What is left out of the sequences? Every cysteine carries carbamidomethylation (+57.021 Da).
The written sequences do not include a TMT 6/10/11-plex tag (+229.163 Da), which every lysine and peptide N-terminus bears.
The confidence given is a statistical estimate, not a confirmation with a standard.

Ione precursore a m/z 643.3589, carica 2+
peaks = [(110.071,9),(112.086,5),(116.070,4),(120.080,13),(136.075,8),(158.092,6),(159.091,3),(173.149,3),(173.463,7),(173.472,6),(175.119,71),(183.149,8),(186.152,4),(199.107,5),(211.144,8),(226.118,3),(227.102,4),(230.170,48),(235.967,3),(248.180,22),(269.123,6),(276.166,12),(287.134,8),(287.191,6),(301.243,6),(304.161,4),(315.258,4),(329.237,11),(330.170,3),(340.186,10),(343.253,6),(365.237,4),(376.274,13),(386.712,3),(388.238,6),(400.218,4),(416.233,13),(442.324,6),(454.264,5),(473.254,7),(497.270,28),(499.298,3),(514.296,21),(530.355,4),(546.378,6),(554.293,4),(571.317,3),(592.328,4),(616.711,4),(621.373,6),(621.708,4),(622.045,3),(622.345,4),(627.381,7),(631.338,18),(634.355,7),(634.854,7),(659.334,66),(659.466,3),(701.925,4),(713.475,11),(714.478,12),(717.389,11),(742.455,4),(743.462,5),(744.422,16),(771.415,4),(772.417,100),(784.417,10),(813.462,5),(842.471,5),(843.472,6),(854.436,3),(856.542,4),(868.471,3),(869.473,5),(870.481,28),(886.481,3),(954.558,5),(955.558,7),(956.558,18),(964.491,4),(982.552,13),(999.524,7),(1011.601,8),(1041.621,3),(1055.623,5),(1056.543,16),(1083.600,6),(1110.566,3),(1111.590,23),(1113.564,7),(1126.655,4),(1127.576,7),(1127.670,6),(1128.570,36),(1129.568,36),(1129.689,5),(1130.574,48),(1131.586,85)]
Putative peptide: GEGWLPLER, 99%
PTMs: only the fixed ones
Formula: C56[13C]4H93N14[15N]O16
Error: +0.2 ppm
Matched intensity: 47%
Bond coverage: 8 of 8
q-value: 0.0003
Protein: 2,5-diamino-6-ribosylamino-4(3H)-pyrimidinone 5'-phosphate reductase (CTHT_0033310, G0S5K8)
Protein positions: 128-136
Measured neutral mass: 1284.703 Da
Order not fixed by the main ion series: none
Peak labels: Imm-R-17 112.086 | y1-17 158.092 | Imm-W 159.091 | y1 175.119 | cleaved tag 230.170 | y2-17 287.134 | b1 287.191 | y2 304.161 | PLE internal 340.186 | a2 388.238 | y3-17 400.218 | b2 416.233 | b3 473.254 | y4-17 497.270 | y4 514.296 | y5 627.381 | a4 631.338 | precursor-18(2+) 634.355 | precursor-18(2+) isotope 634.854 | b4 659.334 | a5 744.422 | b5 772.417 | y6 813.462 | b6 869.473 | y7 870.481 | a7 954.558 | b7 982.552 | y8 999.524 | a8 1083.600 | b8 1111.590
Likely co-fragmented peptide: VLSLAPGLER, 2+, precursor 642.40. Ions: b2 442.324 | y5 571.317 | b5 713.475 | y8 842.471 | y9 955.558

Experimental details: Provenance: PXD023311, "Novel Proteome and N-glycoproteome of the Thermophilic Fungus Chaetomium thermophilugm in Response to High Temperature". The biological material was derived from Thermochaetoides thermophila. Recorded for this sample: strain: CGMCC 3.17990; material: mycelium; medium: CCM medium; time: 3 days growth; temperature: 30, 50 and 55 °C mixed in one TMT set; fraction: 18. Digestion enzyme: trypsin. The measurements used Q Exactive Plus as the mass spectrometer and HCD for fragmentation.